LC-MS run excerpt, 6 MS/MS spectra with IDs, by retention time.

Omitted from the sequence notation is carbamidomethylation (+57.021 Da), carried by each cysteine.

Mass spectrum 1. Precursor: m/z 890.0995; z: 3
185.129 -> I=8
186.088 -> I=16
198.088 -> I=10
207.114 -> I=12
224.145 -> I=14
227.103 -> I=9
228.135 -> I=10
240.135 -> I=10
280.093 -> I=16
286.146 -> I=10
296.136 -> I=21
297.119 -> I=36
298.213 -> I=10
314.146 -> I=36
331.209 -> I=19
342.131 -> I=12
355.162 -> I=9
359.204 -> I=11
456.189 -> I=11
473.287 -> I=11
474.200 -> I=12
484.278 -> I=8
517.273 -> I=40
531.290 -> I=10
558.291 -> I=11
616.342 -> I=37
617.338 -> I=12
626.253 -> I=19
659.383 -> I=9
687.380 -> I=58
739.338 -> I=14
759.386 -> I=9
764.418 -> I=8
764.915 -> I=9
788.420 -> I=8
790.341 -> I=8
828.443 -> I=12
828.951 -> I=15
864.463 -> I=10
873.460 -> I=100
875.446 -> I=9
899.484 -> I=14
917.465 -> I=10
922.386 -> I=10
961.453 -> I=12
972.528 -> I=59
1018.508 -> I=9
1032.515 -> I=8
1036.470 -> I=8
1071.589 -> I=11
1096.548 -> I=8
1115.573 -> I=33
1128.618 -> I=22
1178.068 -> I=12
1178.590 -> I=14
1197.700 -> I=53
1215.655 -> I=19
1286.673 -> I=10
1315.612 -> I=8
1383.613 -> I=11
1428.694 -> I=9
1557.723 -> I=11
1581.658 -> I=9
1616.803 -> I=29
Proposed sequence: QGQPEDFHIGGSEASGVVWAVGEGVR (prob. 99%)
Backbone bonds with an ion: 12 of 25
Fragment annotation:
185.129 -> I=8 none
186.088 -> I=16 b2
198.088 -> I=10 none
207.114 -> I=12 none
224.145 -> I=14 none
227.103 -> I=9 internal PE
228.135 -> I=10 internal IGG
240.135 -> I=10 none
280.093 -> I=16 none
286.146 -> I=10 none
296.136 -> I=21 b3-H2O
297.119 -> I=36 b3-NH3
298.213 -> I=10 none
314.146 -> I=36 b3
331.209 -> I=19 y3
342.131 -> I=12 internal PED
355.162 -> I=9 internal QPE
359.204 -> I=11 none
456.189 -> I=11 none
473.287 -> I=11 none
474.200 -> I=12 none
484.278 -> I=8 none
517.273 -> I=40 y5
531.290 -> I=10 none
558.291 -> I=11 none
616.342 -> I=37 y6
617.338 -> I=12 none
626.253 -> I=19 internal PEDFH
659.383 -> I=9 none
687.380 -> I=58 y7
739.338 -> I=14 internal PEDFHI
759.386 -> I=9 none
764.418 -> I=8 none
764.915 -> I=9 none
788.420 -> I=8 none
790.341 -> I=8 b16-H2O^2+
828.443 -> I=12 none
828.951 -> I=15 none
864.463 -> I=10 none
873.460 -> I=100 y8
875.446 -> I=9 none
899.484 -> I=14 none
917.465 -> I=10 none
922.386 -> I=10 none
961.453 -> I=12 none
972.528 -> I=59 y9
1018.508 -> I=9 none
1032.515 -> I=8 none
1036.470 -> I=8 none
1071.589 -> I=11 y10
1096.548 -> I=8 none
1115.573 -> I=33 none
1128.618 -> I=22 y11
1178.068 -> I=12 y23^2+
1178.590 -> I=14 none
1197.700 -> I=53 none
1215.655 -> I=19 y12
1286.673 -> I=10 none
1315.612 -> I=8 none
1383.613 -> I=11 none
1428.694 -> I=9 none
1557.723 -> I=11 none
1581.658 -> I=9 none
1616.803 -> I=29 y17

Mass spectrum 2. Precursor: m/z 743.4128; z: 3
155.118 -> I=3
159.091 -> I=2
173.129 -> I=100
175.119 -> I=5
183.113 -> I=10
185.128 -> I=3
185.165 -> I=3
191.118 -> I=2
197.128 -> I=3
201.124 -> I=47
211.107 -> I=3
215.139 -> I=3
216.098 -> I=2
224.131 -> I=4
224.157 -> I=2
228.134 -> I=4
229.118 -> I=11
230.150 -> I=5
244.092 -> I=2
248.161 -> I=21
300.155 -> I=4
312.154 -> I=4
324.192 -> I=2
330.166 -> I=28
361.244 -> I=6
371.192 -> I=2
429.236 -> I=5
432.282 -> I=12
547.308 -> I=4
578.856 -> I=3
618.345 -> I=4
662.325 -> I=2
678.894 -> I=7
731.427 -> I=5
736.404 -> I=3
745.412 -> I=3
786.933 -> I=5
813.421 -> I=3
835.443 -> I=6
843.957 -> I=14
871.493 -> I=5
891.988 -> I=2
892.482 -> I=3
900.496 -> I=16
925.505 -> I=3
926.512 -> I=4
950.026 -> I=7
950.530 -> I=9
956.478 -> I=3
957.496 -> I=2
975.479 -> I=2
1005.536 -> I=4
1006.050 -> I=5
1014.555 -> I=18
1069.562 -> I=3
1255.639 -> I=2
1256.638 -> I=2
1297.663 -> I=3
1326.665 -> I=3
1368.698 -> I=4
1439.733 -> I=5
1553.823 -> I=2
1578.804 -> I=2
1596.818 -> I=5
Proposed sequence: TVEVLNTDAEGRLVLADALTK (prob. 99%)
Backbone bonds with an ion: 14 of 20
Source protein: Probable cytosol aminopeptidase (pepA, A0ABY6I793)
Location: 340-360
Taxon: Streptomyces peucetius
Fragment annotation:
155.118 -> I=3 none
159.091 -> I=2 none
173.129 -> I=100 a2
175.119 -> I=5 none
183.113 -> I=10 b2-H2O
185.128 -> I=3 internal LA
185.165 -> I=3 none
191.118 -> I=2 none
197.128 -> I=3 internal LT-H2O
201.124 -> I=47 b2
211.107 -> I=3 internal VE-H2O
215.139 -> I=3 internal LT
216.098 -> I=2 internal NT
224.131 -> I=4 none
224.157 -> I=2 none
228.134 -> I=4 internal LN
229.118 -> I=11 internal VE
230.150 -> I=5 y2-H2O
244.092 -> I=2 none
248.161 -> I=21 y2
300.155 -> I=4 internal LAD
312.154 -> I=4 b3-H2O
324.192 -> I=2 none
330.166 -> I=28 b3
361.244 -> I=6 y3
371.192 -> I=2 internal LADA
429.236 -> I=5 b4
432.282 -> I=12 y4
547.308 -> I=4 y5
578.856 -> I=3 y11^2+
618.345 -> I=4 y6
662.325 -> I=2 none
678.894 -> I=7 y13^2+
731.427 -> I=5 y7
736.404 -> I=3 y14^2+
745.412 -> I=3 none
786.933 -> I=5 y15^2+
813.421 -> I=3 none
835.443 -> I=6 y16-NH3^2+
843.957 -> I=14 y16^2+
871.493 -> I=5 none
891.988 -> I=2 y17-NH3^2+
892.482 -> I=3 y17-NH3^2+ iso1
900.496 -> I=16 y17^2+
925.505 -> I=3 none
926.512 -> I=4 none
950.026 -> I=7 y18^2+
950.530 -> I=9 y18^2+ iso1
956.478 -> I=3 none
957.496 -> I=2 none
975.479 -> I=2 none
1005.536 -> I=4 y19-H2O^2+
1006.050 -> I=5 y19-NH3^2+
1014.555 -> I=18 y19^2+
1069.562 -> I=3 none
1255.639 -> I=2 none
1256.638 -> I=2 none
1297.663 -> I=3 none
1326.665 -> I=3 none
1368.698 -> I=4 none
1439.733 -> I=5 none
1553.823 -> I=2 none
1578.804 -> I=2 none
1596.818 -> I=5 none

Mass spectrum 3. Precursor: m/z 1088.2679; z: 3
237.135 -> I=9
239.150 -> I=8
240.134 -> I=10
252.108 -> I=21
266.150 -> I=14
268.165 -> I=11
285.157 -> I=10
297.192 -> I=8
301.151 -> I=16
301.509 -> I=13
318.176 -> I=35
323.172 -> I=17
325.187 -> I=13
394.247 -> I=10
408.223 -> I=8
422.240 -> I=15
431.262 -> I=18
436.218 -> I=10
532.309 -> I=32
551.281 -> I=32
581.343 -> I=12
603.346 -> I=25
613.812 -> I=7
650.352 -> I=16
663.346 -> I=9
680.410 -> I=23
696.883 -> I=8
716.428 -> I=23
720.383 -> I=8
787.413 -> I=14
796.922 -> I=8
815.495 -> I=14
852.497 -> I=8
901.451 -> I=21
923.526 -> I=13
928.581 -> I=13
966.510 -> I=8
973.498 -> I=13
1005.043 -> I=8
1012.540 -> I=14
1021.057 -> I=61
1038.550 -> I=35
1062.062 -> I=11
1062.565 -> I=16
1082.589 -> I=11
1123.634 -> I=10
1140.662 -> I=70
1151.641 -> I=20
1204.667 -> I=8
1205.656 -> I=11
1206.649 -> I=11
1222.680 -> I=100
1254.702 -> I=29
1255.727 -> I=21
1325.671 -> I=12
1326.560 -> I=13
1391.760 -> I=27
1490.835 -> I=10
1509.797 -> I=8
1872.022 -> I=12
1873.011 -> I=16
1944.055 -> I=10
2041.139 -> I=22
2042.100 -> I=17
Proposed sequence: KQGPGLVTAADIAPPAGVEVHNPDLVLATLNGK (prob. 99%)
Backbone bonds with an ion: 19 of 32
Source protein: DNA-directed RNA polymerase subunit alpha (rpoA, A0ABY6IA33)
Location: 99-131
Taxon: Streptomyces peucetius
Fragment annotation:
237.135 -> I=9 internal VH
239.150 -> I=8 b2-H2O
240.134 -> I=10 b2-NH3
252.108 -> I=21 internal HN
266.150 -> I=14 internal APP
268.165 -> I=11 internal PGL
285.157 -> I=10 internal LNG
297.192 -> I=8 none
301.151 -> I=16 y3-NH3
301.509 -> I=13 none
318.176 -> I=35 y3
323.172 -> I=17 internal PPAG
325.187 -> I=13 internal GPGL
394.247 -> I=10 none
408.223 -> I=8 none
422.240 -> I=15 internal PPAGV
431.262 -> I=18 y4
436.218 -> I=10 none
532.309 -> I=32 y5
551.281 -> I=32 internal PPAGVE
581.343 -> I=12 b6
603.346 -> I=25 y6
613.812 -> I=7 none
650.352 -> I=16 none
663.346 -> I=9 none
680.410 -> I=23 b7
696.883 -> I=8 none
716.428 -> I=23 y7
720.383 -> I=8 none
787.413 -> I=14 none
796.922 -> I=8 none
815.495 -> I=14 y8
852.497 -> I=8 b9
901.451 -> I=21 none
923.526 -> I=13 b10
928.581 -> I=13 y9
966.510 -> I=8 none
973.498 -> I=13 none
1005.043 -> I=8 b21^2+
1012.540 -> I=14 y20-NH3^2+
1021.057 -> I=61 y20^2+
1038.550 -> I=35 b11
1062.062 -> I=11 b22^2+
1062.565 -> I=16 b22^2+ iso1
1082.589 -> I=11 p-NH3^3+
1123.634 -> I=10 y11-NH3
1140.662 -> I=70 y11
1151.641 -> I=20 b12
1204.667 -> I=8 b13-H2O
1205.656 -> I=11 b13-NH3
1206.649 -> I=11 b13-NH3 iso1
1222.680 -> I=100 b13
1254.702 -> I=29 y12
1255.727 -> I=21 none
1325.671 -> I=12 none
1326.560 -> I=13 none
1391.760 -> I=27 y13
1490.835 -> I=10 y14
1509.797 -> I=8 none
1872.022 -> I=12 b20
1873.011 -> I=16 b20 iso1
1944.055 -> I=10 y19
2041.139 -> I=22 none
2042.100 -> I=17 none

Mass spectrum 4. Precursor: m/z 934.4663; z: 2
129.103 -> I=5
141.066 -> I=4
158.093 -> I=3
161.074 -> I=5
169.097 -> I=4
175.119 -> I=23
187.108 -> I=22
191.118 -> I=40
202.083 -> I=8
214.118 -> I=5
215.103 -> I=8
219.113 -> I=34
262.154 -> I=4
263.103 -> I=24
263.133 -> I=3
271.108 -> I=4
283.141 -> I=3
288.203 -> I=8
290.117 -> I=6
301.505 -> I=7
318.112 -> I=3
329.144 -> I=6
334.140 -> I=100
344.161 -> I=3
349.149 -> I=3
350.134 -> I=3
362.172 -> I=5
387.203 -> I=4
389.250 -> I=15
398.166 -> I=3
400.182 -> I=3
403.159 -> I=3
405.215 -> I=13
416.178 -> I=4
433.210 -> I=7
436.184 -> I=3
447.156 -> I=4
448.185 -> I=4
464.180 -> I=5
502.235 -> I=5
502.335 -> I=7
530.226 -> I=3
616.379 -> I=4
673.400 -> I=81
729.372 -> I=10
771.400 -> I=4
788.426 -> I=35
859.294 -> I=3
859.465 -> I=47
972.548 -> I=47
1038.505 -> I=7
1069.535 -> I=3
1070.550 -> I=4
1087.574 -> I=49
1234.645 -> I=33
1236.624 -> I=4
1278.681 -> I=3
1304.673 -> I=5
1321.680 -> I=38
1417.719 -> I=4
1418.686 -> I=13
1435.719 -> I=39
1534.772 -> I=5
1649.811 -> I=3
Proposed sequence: AFDVNSFDLADGNLTIR (prob. 99%)
Backbone bonds with an ion: 15 of 16
Fragment annotation:
129.103 -> I=5 none
141.066 -> I=4 none
158.093 -> I=3 y1-NH3
161.074 -> I=5 none
169.097 -> I=4 none
175.119 -> I=23 y1
187.108 -> I=22 internal DV-CO
191.118 -> I=40 a2
202.083 -> I=8 internal NS
214.118 -> I=5 internal VN
215.103 -> I=8 internal DV
219.113 -> I=34 b2
262.154 -> I=4 none
263.103 -> I=24 internal FD
263.133 -> I=3 none
271.108 -> I=4 none
283.141 -> I=3 none
288.203 -> I=8 y2
290.117 -> I=6 none
301.505 -> I=7 none
318.112 -> I=3 none
329.144 -> I=6 internal DVN
334.140 -> I=100 b3
344.161 -> I=3 none
349.149 -> I=3 internal NSF
350.134 -> I=3 internal SFD
362.172 -> I=5 internal FDV
387.203 -> I=4 none
389.250 -> I=15 y3
398.166 -> I=3 none
400.182 -> I=3 internal DGNL
403.159 -> I=3 none
405.215 -> I=13 a4
416.178 -> I=4 internal DVNS
433.210 -> I=7 b4
436.184 -> I=3 none
447.156 -> I=4 none
448.185 -> I=4 none
464.180 -> I=5 internal NSFD
502.235 -> I=5 none
502.335 -> I=7 y4
530.226 -> I=3 b5-NH3
616.379 -> I=4 y5
673.400 -> I=81 y6
729.372 -> I=10 none
771.400 -> I=4 y7-NH3
788.426 -> I=35 y7
859.294 -> I=3 none
859.465 -> I=47 y8
972.548 -> I=47 y9
1038.505 -> I=7 none
1069.535 -> I=3 none
1070.550 -> I=4 y10-NH3
1087.574 -> I=49 y10
1234.645 -> I=33 y11
1236.624 -> I=4 none
1278.681 -> I=3 none
1304.673 -> I=5 none
1321.680 -> I=38 y12
1417.719 -> I=4 y13-H2O
1418.686 -> I=13 y13-NH3
1435.719 -> I=39 y13
1534.772 -> I=5 none
1649.811 -> I=3 y15

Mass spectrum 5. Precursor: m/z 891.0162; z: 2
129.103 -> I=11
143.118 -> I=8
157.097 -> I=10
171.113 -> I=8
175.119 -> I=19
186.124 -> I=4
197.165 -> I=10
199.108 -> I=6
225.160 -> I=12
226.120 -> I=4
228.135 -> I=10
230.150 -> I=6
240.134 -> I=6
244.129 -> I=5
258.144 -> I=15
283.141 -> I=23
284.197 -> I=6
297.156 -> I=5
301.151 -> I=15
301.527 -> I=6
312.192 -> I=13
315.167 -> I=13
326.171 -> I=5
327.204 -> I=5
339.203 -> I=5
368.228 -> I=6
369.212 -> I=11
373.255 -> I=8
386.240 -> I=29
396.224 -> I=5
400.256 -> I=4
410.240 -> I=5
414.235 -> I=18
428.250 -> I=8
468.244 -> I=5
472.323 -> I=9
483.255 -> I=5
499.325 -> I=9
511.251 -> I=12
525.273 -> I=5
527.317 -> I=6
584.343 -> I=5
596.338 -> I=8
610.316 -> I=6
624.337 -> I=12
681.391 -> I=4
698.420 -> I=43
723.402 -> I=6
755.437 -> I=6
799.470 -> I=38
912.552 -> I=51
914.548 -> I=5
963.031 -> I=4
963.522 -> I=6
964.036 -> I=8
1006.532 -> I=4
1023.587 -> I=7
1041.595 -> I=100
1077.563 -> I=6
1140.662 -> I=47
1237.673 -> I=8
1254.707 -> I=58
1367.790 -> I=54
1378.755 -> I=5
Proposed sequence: GVSGILNVEITPEVVVR (prob. 99%)
Backbone bonds with an ion: 13 of 16
Source protein: Mannose-1-phosphate guanyltransferase (OGH68_05600, A0ABY6IHB4)
Location: 127-143
Taxon: Streptomyces peucetius
Fragment annotation:
129.103 -> I=11 a2
143.118 -> I=8 internal GI-CO
157.097 -> I=10 b2
171.113 -> I=8 internal GI
175.119 -> I=19 y1
186.124 -> I=4 none
197.165 -> I=10 none
199.108 -> I=6 internal TP
225.160 -> I=12 none
226.120 -> I=4 b3-H2O
228.135 -> I=10 internal LN
230.150 -> I=6 none
240.134 -> I=6 internal SGI-H2O
244.129 -> I=5 b3
258.144 -> I=15 internal SGI
283.141 -> I=23 b4-H2O
284.197 -> I=6 internal GIL
297.156 -> I=5 none
301.151 -> I=15 b4
301.527 -> I=6 none
312.192 -> I=13 internal ITP
315.167 -> I=13 none
326.171 -> I=5 internal PEV
327.204 -> I=5 internal LNV
339.203 -> I=5 none
368.228 -> I=6 none
369.212 -> I=11 none
373.255 -> I=8 y3
386.240 -> I=29 a5
396.224 -> I=5 b5-H2O
400.256 -> I=4 none
410.240 -> I=5 none
414.235 -> I=18 b5
428.250 -> I=8 none
468.244 -> I=5 none
472.323 -> I=9 y4
483.255 -> I=5 none
499.325 -> I=9 a6
511.251 -> I=12 none
525.273 -> I=5 none
527.317 -> I=6 b6
584.343 -> I=5 y5-NH3
596.338 -> I=8 none
610.316 -> I=6 none
624.337 -> I=12 b7-NH3
681.391 -> I=4 y6-NH3
698.420 -> I=43 y6
723.402 -> I=6 b8-NH3
755.437 -> I=6 none
799.470 -> I=38 y7
912.552 -> I=51 y8
914.548 -> I=5 none
963.031 -> I=4 none
963.522 -> I=6 none
964.036 -> I=8 none
1006.532 -> I=4 none
1023.587 -> I=7 y9-H2O
1041.595 -> I=100 y9
1077.563 -> I=6 none
1140.662 -> I=47 y10
1237.673 -> I=8 y11-NH3
1254.707 -> I=58 y11
1367.790 -> I=54 y12
1378.755 -> I=5 none

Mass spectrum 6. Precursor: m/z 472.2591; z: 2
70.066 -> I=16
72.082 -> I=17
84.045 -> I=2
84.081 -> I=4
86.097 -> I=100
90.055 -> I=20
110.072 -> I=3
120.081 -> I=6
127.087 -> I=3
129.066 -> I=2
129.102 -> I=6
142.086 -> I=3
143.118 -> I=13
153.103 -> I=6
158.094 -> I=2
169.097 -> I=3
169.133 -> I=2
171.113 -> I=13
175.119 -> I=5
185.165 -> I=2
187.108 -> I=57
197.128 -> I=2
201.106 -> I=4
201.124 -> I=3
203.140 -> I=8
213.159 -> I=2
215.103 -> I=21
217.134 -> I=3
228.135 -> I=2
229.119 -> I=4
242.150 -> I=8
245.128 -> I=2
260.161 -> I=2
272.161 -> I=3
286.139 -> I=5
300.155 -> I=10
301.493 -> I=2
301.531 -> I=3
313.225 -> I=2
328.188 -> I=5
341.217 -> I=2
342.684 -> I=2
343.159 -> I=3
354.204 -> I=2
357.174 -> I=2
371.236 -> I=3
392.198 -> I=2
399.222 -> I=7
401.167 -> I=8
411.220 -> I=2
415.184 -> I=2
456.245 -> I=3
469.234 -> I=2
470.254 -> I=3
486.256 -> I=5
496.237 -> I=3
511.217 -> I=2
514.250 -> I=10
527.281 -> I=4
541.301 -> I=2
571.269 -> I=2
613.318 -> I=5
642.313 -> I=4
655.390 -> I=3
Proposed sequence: DVADLVAGLA (prob. 99%)
Backbone bonds with an ion: 8 of 9
Source protein: Coproheme decarboxylase (chdC, A0ABY6IDR7)
Location: 228-237
Taxon: Streptomyces peucetius
Fragment annotation:
70.066 -> I=16 none
72.082 -> I=17 V immonium
84.045 -> I=2 none
84.081 -> I=4 none
86.097 -> I=100 L/I immonium
90.055 -> I=20 y1
110.072 -> I=3 none
120.081 -> I=6 none
127.087 -> I=3 none
129.066 -> I=2 internal AG
129.102 -> I=6 none
142.086 -> I=3 none
143.118 -> I=13 internal VA-CO
153.103 -> I=6 none
158.094 -> I=2 none
169.097 -> I=3 none
169.133 -> I=2 none
171.113 -> I=13 internal VA
175.119 -> I=5 none
185.165 -> I=2 internal LV-CO
187.108 -> I=57 a2
197.128 -> I=2 none
201.106 -> I=4 none
201.124 -> I=3 internal DL-CO
203.140 -> I=8 y2
213.159 -> I=2 internal LV
215.103 -> I=21 b2
217.134 -> I=3 none
228.135 -> I=2 internal VAG
229.119 -> I=4 internal DL
242.150 -> I=8 y3-H2O
245.128 -> I=2 none
260.161 -> I=2 y3
272.161 -> I=3 none
286.139 -> I=5 b3
300.155 -> I=10 internal ADL
301.493 -> I=2 none
301.531 -> I=3 none
313.225 -> I=2 none
328.188 -> I=5 internal DLV
341.217 -> I=2 internal LVAG
342.684 -> I=2 none
343.159 -> I=3 none
354.204 -> I=2 none
357.174 -> I=2 none
371.236 -> I=3 none
392.198 -> I=2 none
399.222 -> I=7 internal VADL
401.167 -> I=8 b4
411.220 -> I=2 none
415.184 -> I=2 none
456.245 -> I=3 none
469.234 -> I=2 none
470.254 -> I=3 none
486.256 -> I=5 a5
496.237 -> I=3 b5-H2O
511.217 -> I=2 none
514.250 -> I=10 b5
527.281 -> I=4 none
541.301 -> I=2 none
571.269 -> I=2 none
613.318 -> I=5 b6
642.313 -> I=4 none
655.390 -> I=3 none

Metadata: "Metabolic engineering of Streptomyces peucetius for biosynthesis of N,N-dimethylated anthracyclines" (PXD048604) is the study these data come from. The specimen is from Streptomyces peucetius subsp. caesius. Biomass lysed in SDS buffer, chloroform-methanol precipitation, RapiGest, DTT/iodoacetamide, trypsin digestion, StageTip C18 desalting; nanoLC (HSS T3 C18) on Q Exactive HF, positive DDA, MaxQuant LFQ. Digestion: trypsin. These are HCD spectra acquired on Q Exactive HF.